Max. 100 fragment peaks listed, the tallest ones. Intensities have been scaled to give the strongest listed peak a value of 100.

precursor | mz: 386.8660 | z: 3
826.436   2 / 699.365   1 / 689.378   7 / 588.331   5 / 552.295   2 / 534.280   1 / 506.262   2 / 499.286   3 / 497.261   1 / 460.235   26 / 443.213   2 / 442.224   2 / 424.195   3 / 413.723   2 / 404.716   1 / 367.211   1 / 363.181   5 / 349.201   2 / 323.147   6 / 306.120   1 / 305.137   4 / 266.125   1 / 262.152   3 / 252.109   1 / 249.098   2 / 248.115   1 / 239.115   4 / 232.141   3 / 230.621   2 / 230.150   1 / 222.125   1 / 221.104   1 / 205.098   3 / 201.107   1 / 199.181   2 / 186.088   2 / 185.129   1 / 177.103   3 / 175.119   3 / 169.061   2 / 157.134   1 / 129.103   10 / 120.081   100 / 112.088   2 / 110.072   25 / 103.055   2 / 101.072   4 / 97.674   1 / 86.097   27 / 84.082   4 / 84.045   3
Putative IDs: {"FGQHTKPMGR": "99%"}
Modified residues: none
Formula: C50H79N17O13S
Calculated mass: 1157.5764 Da
Precursor error: -0.2 ppm
Matched intensity: 77%
Bond coverage: 9 of 9
Organism: Leishmania tarentolae
Precursor neutral mass: 1157.576 Da
Order not shown by the fragments: none
Peak assignments:
y1 175.119
y2 232.141
y3 363.181
y4 460.235
y4++ 230.621
y5 588.331
y6 689.378
y7 826.436
y7++ 413.723
y9++ 506.262
b2 205.098
b6 699.365
y4-H2O 442.224
y4-NH3 443.213
y7-H2O++ 404.716
y9-H2O++ 497.261
a2 177.103
internal GQ 186.088
internal HT-H2O 221.104
internal TK 230.150
internal HT 239.115
internal QH 266.125
internal GQH 323.147
internal HTK-H2O 349.201
internal HTK 367.211
internal GQHT 424.195
immonium Q-NH3 84.045
immonium K-NH3 84.082
immonium Q 101.072
immonium H 110.072
immonium R-NH3 112.088
immonium F 120.081

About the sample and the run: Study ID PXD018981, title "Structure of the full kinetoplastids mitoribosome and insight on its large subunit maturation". Species listed for the study: Leishmania tarentolae and Trypanosoma cruzi cruzi. Digestion was done with trypsin. Precursors were fragmented using HCD; instrument: Q Exactive.